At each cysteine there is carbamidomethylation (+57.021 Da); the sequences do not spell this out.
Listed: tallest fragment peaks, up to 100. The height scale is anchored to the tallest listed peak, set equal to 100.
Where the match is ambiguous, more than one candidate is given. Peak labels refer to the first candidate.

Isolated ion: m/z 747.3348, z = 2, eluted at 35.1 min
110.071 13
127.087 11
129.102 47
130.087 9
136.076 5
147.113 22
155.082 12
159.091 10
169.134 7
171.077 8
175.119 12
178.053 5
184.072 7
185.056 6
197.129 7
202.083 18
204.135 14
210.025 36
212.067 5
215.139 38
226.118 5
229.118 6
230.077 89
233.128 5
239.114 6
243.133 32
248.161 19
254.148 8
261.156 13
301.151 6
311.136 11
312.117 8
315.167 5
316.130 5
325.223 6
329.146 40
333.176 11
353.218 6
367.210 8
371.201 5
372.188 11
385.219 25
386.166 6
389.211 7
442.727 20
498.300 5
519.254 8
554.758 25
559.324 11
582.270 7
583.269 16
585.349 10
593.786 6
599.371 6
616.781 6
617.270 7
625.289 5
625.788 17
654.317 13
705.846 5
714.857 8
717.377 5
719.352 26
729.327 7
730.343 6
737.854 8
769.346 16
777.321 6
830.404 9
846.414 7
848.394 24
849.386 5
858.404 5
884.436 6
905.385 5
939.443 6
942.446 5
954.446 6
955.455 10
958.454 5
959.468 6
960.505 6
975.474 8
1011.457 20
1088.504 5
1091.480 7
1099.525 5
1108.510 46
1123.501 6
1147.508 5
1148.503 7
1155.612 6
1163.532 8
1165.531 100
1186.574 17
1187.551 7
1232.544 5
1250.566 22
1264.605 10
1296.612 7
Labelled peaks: {"y1": 147.113, "y2": 261.156, "y3": 389.211, "y5": 559.324, "y6": 719.352, "y7": 848.394, "y8": 1011.457, "y9": 1108.510, "y9²⁺": 554.758, "y10": 1165.531, "y10²⁺": 583.269, "y11": 1264.605, "b2": 230.077, "b3": 329.146, "b4": 386.166, "y1-H2O": 129.102, "y1-NH3": 130.087, "y3-H2O": 371.201, "y3-NH3": 372.188, "y9-NH3": 1091.480, "y10-NH3": 1148.503, "b2-H2O": 212.067, "b3-H2O": 311.136, "b3-NH3": 312.117, "a2": 202.083, "a3": 301.151, "int(GP-CO)": 127.087, "int(GP)": 155.082, "int(VGP)": 254.148, "immonium Y": 136.076}
Candidate: NDVGPYECGIQNK (very strong)
Mods: only the fixed ones; Molecular formula: C62H96N18O23S; Calculated mass: 1492.6616 Da; Precursor error: -4.4 ppm; Bonds covered: 10 of 12

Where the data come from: The sample material stems from Homo sapiens. Experimental condition: material: lung tissue; clinical group: lung adenocarcinoma tumor; method: nanoLC-MS/MS, Q Exactive Plus, data-dependent, label-free. The method of fragmentation was HCD.